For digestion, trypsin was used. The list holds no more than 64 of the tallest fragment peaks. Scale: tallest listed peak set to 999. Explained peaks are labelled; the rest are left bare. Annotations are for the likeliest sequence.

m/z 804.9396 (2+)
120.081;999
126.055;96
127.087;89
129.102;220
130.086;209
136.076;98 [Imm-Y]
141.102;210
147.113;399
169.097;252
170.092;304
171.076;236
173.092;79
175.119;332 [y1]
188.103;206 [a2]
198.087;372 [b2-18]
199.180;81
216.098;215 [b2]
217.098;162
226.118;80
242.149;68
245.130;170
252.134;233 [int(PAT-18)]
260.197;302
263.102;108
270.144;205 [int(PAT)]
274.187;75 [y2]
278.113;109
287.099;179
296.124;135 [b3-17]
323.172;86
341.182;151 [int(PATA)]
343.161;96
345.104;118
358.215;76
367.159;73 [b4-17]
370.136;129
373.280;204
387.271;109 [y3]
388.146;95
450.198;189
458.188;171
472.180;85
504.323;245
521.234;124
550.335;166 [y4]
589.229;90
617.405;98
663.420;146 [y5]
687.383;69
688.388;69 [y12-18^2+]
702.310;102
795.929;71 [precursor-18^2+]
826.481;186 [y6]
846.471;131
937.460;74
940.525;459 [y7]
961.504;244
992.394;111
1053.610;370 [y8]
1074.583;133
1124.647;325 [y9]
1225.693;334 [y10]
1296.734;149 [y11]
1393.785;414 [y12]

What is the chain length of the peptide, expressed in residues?
14 amino acid residues.

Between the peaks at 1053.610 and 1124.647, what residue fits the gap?
Spacing 71.037 -> alanine (A), residue mass 71.037.

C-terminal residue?
It is arginine (R).

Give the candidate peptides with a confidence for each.
QSPATALNYLYLVR [firm]

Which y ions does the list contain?
y1, y2, y3, y4, y5, y6, y7, y8, y9, y10, y11 and y12.

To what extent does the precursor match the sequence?
The expected m/z is 804.9408, making the error -1.5 ppm.